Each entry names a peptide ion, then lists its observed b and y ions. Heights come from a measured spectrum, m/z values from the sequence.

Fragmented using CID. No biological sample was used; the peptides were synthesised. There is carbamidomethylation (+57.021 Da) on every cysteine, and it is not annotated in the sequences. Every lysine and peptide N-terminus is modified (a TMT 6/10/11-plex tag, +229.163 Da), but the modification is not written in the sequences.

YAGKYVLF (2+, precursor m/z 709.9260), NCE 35
393.234 8 b1
439.779 8 b4 2+
464.271 5 b2
521.292 23 b3
570.845 57 b6 2+
627.387 100 b7 2+
878.550 1 b4
898.560 1 y5
955.581 7 y6
1026.619 11 y7
1041.613 1 b5
1140.682 1 b6

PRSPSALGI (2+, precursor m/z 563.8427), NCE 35
189.123 5 y2
302.207 2 y3
377.724 8 b5 2+
413.243 43 b6 2+
469.785 98 b7 2+
483.324 5 b2
498.295 100 b8 2+
557.329 1 y6
570.356 2 b3
644.361 1 y7
754.441 4 b5
825.478 32 b6
938.562 19 b7
995.584 9 b8

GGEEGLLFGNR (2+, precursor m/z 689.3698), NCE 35
287.192 9 b1
289.162 1 y2
344.213 8 b2
346.183 6 y3
473.256 45 b3
493.252 22 y4
546.278 1 y10 2+
602.298 57 b4
606.336 18 y5
659.320 40 b5
719.420 6 y6
772.404 80 b6
776.441 78 y7
885.488 100 b7
905.484 51 y8
1032.556 42 b8
1034.526 9 y9
1089.578 13 b9
1091.548 17 y10
1203.621 38 b10

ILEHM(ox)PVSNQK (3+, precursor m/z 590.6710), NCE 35
343.254 5 b1
353.208 2 y4 2+
361.724 63 b4 2+
376.276 13 y1
435.241 100 b5 2+
451.269 63 y6 2+
456.338 7 b2
483.768 3 b6 2+
504.334 10 y2
524.787 22 y7 2+
533.302 27 b7 2+
576.818 3 b8 2+
618.377 16 y3
633.839 7 b9 2+
657.837 3 y9 2+
697.869 9 b10 2+
705.409 60 y4
714.379 1 y10 2+
722.440 32 b4
804.478 5 y5
869.475 28 b5
901.530 54 y6

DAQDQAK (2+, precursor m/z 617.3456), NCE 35
345.197 23 b1
376.276 31 y1
416.234 12 b2
447.313 12 y2
544.293 19 b3
575.371 88 y3
659.320 100 b4
690.398 15 y4
787.378 12 b5
818.457 8 y5
858.415 15 b6
889.494 27 y6

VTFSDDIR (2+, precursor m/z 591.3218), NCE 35
175.119 3 y1
288.203 76 y2
329.239 3 b1
403.230 5 y3
430.286 1 b2
779.414 11 b5
853.405 4 y7
894.441 100 b6
1007.525 2 b7

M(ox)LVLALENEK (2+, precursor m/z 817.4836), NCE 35
376.276 55 y1
377.206 37 b1
431.248 2 y5 2+
490.290 29 b2
505.318 12 y2
572.842 11 y8 2+
589.358 67 b3
619.361 76 y3
629.384 8 y9 2+
702.442 55 b4
748.404 60 y4
773.479 68 b5
861.488 56 y5
886.563 26 b6
932.525 92 y6
1015.606 29 b7
1045.609 100 y7
1144.677 45 y8
1257.762 57 y9
1258.691 42 b9

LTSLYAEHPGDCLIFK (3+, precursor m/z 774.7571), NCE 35
262.176 12 y2 2+
343.254 6 b1
376.276 34 y1
444.302 6 b2
523.344 97 y2
531.334 6 b3
572.814 66 b8 2+
589.826 84 y8 2+
621.340 6 b9 2+
636.428 59 y3
644.418 16 b4
649.851 38 b10 2+
658.355 22 y9 2+
707.364 97 b11 2+
722.876 3 y10 2+
749.512 34 y4
758.395 31 y11 2+
787.380 25 b12 2+
807.481 19 b5
839.927 9 y12 2+
843.922 53 b13 2+
878.518 28 b6
900.464 38 b14 2+
909.543 47 y5
973.998 25 b15 2+
990.509 12 y15 2+
1007.561 100 b7
1024.570 12 y6
1081.591 12 y7
1144.620 59 b8
1178.644 62 y8

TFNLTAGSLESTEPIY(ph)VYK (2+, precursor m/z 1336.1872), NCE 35
376.276 6 y1
478.286 6 b2
539.339 31 y2
592.329 22 b3
638.407 16 y3
704.852 2 y9 2+
705.413 24 b4
806.461 33 b5
825.915 1 y11 2+
869.431 1 y12 2+
877.498 32 b6
881.437 21 y4
897.942 1 y13 2+
933.460 5 y14 2+
934.520 20 b7
983.984 7 y15 2+
994.521 21 y5
1021.552 24 b8
1040.526 3 y16 2+
1091.574 100 y6
1097.548 7 y17 2+
1134.636 22 b9
1171.082 10 y18 2+
1220.617 11 y7
1263.678 73 b10
1321.664 16 y8
1350.710 15 b11
1408.696 38 y9
1451.758 13 b12
1537.739 7 y10
1580.801 41 b13
1650.823 5 y11
1677.853 2 b14
1737.855 6 y12
1790.937 11 b15
1794.876 17 y13
1865.914 6 y14
1966.961 4 y15

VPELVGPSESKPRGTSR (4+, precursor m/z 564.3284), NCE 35
175.119 1 y1
329.239 18 b1
337.191 3 y6 2+
373.226 29 y8 3+
416.240 1 y9 3+
420.220 2 y4
445.251 1 y10 3+
477.602 51 y11 3+
496.609 100 y12 3+
515.820 2 y7 2+
529.632 42 y13 3+
555.334 31 b3
567.327 3 y14 3+
610.341 1 y15 3+
623.857 4 y9 2+
631.372 2 b14 3+
642.692 87 y16 3+
665.054 1 b15 3+
667.373 10 y10 2+
668.418 57 b4
673.374 1 y6
694.065 8 b16 3+
715.899 36 y11 2+
744.410 58 y12 2+
767.486 19 b5
791.466 2 b11 2+
793.944 9 y13 2+
824.508 10 b6
850.486 4 y14 2+
963.534 1 y16 2+
1137.635 2 b9

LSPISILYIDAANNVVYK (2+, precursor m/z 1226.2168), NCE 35
343.254 2 b1
376.276 12 y1
430.286 18 b2
527.339 1 b3
539.339 38 y2
638.407 32 y3
640.423 20 b4
727.455 38 b5
737.476 10 y4
749.909 1 y11 2+
840.539 46 b6
851.519 14 y5
862.993 1 y13 2+
906.509 2 y14 2+
953.623 74 b7
963.051 2 y15 2+
965.562 23 y6
1036.599 26 y7
1055.093 2 y17 2+
1107.636 100 y8
1116.687 66 b8
1229.771 14 b9
1335.747 38 y10
1344.798 70 b10
1415.835 17 b11
1486.872 13 b12
1498.810 48 y11
1600.915 6 b13
1611.894 40 y12
1714.958 6 b14
1724.978 10 y13
1812.010 14 y14
1814.026 14 b15
1913.094 12 b16

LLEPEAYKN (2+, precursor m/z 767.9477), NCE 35
343.254 29 b1
456.338 32 b2
490.319 11 y2
540.282 6 y7 2+
585.381 100 b3
653.382 26 y3
682.434 11 b4
701.921 55 b8 2+
724.419 90 y4
811.476 11 b5
853.462 3 y5
882.513 6 b6
950.514 85 y6
1045.577 6 b7
1079.557 23 y7
1192.641 21 y8

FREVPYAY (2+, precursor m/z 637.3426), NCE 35
182.081 2 y1
253.118 8 y2
377.239 2 b1
381.229 13 b4 2+
416.182 5 y3
429.755 27 b5 2+
511.287 100 b6 2+
513.234 21 y4
533.340 67 b2
546.806 96 b7 2+
612.303 14 y5
662.382 20 b3
761.451 39 b4
858.503 1 b5
897.446 2 y7
1021.567 23 b6
1092.604 13 b7

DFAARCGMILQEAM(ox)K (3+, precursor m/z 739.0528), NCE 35
376.276 67 y1
594.348 33 y3
626.312 67 b9 2+
682.854 67 b10 2+
723.391 67 y4
746.884 67 b11 2+
811.405 67 b12 2+
846.924 67 b13 2+
935.981 100 y14 2+